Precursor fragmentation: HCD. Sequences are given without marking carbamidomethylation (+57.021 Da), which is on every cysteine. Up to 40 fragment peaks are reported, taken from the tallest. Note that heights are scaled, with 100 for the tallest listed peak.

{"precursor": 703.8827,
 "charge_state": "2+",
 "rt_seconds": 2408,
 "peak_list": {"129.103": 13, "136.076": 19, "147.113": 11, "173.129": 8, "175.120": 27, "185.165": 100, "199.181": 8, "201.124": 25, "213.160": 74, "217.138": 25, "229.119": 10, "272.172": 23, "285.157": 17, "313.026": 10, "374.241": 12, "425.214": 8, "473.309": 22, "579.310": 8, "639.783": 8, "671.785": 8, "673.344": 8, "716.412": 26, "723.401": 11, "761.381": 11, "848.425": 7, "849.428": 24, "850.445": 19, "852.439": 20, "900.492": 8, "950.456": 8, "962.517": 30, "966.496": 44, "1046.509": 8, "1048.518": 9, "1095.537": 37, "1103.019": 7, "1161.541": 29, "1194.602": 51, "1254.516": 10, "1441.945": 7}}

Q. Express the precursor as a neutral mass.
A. It comes to 1405.751 Da, via (m/z − 1.00728) × 2.

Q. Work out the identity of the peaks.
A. 147.113 = y1 +K; 374.241 = y3 +NL; 473.309 = y4 +V; 723.401 = y6 +SY; 966.496 = y8 +NE; 1095.537 = y9 +E; 1194.602 = y10 +V; 213.160 = b2 +VI; 129.103 = y1-H2O; 185.165 = a2; 201.124 = int VE-CO; 229.119 = int VE; 136.076 = imm Y

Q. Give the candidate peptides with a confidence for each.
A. VIVENESYVNLK, probability 0.99

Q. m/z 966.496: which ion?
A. The m/z 966.496 peak is y8, meaning the last 8 residues (NESYVNLK), charge 1+.